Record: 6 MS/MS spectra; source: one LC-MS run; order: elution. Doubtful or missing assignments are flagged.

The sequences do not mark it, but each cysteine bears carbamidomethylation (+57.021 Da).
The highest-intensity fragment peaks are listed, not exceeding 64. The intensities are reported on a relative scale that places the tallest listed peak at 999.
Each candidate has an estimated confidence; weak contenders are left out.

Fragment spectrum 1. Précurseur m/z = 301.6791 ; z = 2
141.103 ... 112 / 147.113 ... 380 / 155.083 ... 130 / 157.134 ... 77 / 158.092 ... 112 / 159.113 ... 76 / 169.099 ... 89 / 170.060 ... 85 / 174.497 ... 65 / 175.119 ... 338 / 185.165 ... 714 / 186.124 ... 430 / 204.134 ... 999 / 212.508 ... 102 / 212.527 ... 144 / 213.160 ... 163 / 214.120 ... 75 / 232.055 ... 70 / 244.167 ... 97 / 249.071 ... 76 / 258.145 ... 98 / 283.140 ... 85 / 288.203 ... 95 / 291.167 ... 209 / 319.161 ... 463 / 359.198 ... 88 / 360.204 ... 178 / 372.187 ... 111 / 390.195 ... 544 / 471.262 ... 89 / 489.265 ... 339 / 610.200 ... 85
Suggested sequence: IGLASAA - 45%
Measured neutral mass: 601.344 Da
Labelled peaks:
ion	m/z
y4	319.161
y6	489.265
y6-H2O	471.262

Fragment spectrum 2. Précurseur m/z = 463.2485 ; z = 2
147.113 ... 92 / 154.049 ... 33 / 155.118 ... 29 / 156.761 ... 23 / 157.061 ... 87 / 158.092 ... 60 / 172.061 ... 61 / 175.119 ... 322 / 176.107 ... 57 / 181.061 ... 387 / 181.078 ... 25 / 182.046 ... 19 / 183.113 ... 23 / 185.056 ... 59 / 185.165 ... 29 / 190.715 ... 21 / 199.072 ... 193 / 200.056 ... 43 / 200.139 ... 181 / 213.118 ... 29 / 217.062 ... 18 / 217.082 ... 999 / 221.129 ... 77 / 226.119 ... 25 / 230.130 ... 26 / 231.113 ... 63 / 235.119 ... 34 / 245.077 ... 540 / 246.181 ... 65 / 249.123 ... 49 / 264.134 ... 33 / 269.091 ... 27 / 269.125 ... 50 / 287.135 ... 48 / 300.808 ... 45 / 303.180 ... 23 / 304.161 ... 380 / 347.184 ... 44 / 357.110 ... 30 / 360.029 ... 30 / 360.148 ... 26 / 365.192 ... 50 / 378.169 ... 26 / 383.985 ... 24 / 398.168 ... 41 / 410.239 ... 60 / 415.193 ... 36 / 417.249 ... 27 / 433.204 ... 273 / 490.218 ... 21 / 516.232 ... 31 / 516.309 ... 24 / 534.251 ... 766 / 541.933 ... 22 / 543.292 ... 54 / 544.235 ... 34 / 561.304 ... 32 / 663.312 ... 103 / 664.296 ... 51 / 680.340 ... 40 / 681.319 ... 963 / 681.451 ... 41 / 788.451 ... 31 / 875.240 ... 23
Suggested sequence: unassigned
Measured neutral mass: 924.482 Da

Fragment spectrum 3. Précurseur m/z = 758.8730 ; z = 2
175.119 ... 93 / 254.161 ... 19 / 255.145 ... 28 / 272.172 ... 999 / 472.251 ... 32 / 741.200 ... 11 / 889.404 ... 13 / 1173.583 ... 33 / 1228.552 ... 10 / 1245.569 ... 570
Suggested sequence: unknown
Measured neutral mass: 1515.731 Da

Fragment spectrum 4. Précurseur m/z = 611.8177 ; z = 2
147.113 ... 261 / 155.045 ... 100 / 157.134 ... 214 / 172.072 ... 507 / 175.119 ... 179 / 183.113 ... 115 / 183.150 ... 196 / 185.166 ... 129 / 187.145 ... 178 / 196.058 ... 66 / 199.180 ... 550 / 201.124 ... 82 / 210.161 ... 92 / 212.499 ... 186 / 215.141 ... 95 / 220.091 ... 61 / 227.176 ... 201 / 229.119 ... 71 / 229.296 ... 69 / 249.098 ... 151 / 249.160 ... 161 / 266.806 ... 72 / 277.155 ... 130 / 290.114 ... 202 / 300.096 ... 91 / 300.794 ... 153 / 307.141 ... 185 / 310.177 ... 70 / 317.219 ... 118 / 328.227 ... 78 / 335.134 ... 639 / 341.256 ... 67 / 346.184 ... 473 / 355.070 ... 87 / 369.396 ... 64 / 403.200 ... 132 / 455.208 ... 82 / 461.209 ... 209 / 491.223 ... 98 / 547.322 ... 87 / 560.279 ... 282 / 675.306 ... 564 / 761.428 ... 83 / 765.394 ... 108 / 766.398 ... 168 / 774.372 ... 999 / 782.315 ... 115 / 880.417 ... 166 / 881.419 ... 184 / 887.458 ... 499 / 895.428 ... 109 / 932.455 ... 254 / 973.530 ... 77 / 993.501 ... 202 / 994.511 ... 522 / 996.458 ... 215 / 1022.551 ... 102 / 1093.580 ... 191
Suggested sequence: unidentified
Measured neutral mass: 1221.621 Da
Part of the spectrum fits: GNYLVDVDGNR/2 at m/z 611.30, with b2 172.072, y1 175.119, b3 335.134, y3 346.184, y4 461.209, y5 560.279, y6 675.306, y7 774.372, y8 887.458

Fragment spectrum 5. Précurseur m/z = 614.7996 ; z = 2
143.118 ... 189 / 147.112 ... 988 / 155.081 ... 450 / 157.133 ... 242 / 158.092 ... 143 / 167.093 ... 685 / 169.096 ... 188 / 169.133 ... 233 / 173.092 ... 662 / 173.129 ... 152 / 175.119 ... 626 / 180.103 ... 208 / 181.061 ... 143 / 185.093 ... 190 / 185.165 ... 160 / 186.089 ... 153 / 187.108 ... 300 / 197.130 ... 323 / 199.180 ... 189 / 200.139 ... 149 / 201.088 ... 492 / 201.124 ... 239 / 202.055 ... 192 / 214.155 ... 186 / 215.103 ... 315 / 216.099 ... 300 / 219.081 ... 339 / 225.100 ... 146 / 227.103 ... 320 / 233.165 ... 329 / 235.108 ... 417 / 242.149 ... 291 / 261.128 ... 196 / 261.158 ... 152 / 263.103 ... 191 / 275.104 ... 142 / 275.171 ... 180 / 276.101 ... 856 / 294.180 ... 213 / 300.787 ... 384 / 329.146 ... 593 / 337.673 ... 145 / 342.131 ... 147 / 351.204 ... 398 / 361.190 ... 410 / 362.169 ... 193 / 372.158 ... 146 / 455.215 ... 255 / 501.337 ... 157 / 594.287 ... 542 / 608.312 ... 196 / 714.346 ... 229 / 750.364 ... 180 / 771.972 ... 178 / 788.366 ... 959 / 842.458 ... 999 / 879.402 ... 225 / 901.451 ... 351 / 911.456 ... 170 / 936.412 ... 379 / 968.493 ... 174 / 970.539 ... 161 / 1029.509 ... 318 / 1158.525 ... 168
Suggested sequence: no reliable match
Measured neutral mass: 1227.585 Da

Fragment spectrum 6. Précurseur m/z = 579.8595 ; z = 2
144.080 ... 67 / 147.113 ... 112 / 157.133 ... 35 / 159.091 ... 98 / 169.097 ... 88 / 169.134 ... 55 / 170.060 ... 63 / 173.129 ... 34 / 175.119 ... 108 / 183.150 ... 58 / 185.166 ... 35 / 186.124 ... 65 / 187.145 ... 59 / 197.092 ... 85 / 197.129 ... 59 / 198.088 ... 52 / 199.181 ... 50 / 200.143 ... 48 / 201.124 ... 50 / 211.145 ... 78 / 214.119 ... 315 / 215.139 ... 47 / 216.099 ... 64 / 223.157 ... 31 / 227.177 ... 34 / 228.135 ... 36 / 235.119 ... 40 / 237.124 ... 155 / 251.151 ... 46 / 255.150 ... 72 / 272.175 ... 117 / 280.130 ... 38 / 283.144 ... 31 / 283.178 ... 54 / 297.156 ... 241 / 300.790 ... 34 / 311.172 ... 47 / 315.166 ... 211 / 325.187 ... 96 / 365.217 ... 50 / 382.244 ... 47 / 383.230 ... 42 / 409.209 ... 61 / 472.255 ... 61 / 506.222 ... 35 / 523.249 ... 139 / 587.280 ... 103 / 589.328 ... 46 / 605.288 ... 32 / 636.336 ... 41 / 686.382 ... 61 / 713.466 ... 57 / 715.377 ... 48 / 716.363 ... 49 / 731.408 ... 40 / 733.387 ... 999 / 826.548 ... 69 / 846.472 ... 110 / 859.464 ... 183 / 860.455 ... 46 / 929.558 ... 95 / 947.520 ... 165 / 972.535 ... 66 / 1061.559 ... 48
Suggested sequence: TKDQLLSLLK - 20% / VMTIGLGVVLR selected as M+1 - 20%
Measured neutral mass: 1157.704 Da
Labelled peaks for the leading candidate:
ion	m/z
y1	147.113
y8	929.558

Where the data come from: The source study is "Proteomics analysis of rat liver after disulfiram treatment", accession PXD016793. Species of origin: Rattus norvegicus. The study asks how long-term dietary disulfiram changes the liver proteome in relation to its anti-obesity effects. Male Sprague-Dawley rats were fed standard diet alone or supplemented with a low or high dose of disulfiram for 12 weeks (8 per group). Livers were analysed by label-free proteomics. Experimental condition: strain: Sprague-Dawley; material: liver; treatment: none (standard diet alone); dose: 0 mg/kg body weight; medium: standard diet; time: 12 weeks. The enzyme used for digestion was trypsin. Fragmentation was carried out by HCD, with Q Exactive as the instrument.